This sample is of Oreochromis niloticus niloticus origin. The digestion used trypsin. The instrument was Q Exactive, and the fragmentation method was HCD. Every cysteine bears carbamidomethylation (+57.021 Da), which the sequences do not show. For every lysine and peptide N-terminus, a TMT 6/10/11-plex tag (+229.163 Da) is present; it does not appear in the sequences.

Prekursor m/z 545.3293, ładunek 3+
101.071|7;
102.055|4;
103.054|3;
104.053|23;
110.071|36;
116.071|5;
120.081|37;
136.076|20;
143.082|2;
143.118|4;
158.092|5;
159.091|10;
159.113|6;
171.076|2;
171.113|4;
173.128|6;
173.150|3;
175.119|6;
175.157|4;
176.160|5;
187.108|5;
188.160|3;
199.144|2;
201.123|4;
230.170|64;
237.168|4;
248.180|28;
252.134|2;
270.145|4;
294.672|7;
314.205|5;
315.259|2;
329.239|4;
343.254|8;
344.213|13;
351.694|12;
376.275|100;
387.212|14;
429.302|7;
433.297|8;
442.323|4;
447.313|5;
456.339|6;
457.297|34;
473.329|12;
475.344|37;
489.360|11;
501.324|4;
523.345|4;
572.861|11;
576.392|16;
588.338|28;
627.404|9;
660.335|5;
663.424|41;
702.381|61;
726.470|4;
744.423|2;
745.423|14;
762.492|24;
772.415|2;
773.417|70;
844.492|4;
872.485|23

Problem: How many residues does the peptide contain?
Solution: Its length is 11 residues.

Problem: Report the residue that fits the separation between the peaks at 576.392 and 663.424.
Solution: The gap amounts to 87.032; the matching residue is serine (S) at residue mass 87.032.

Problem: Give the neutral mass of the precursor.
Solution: The value is 1632.966 Da, the product of (m/z − 1.00728) and 3.

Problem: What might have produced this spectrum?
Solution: NLMNAVVSTVK
Match probability: 0.99
Other contenders: none in contention

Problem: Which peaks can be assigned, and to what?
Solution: [(376.275, "y1"), (475.344, "y2"), (576.392, "y3"), (663.424, "y4"), (762.492, "y5"), (344.213, "b1"), (457.297, "b2"), (588.338, "b3"), (702.381, "b4"), (773.417, "b5"), (872.485, "b6"), (429.302, "a2"), (745.423, "a5"), (844.492, "a6"), (143.118, "int AV-CO"), (159.113, "int VS-CO"), (171.113, "int AV"), (173.128, "int TV-CO"), (187.108, "int VS"), (199.144, "int VV"), (201.123, "int TV"), (104.053, "imm(M)"), (230.170, "whole tag")]

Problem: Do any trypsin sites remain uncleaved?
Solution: No, none.

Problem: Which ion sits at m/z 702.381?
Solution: Peak m/z 702.381 -> b4: the first 4 residues (NLMN), charge 1+.

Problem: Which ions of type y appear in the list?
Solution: y1, y2, y3, y4 and y5.

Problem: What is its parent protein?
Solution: Catenin alpha-1 (ctnna1, I3KMH7), residues 865 to 875.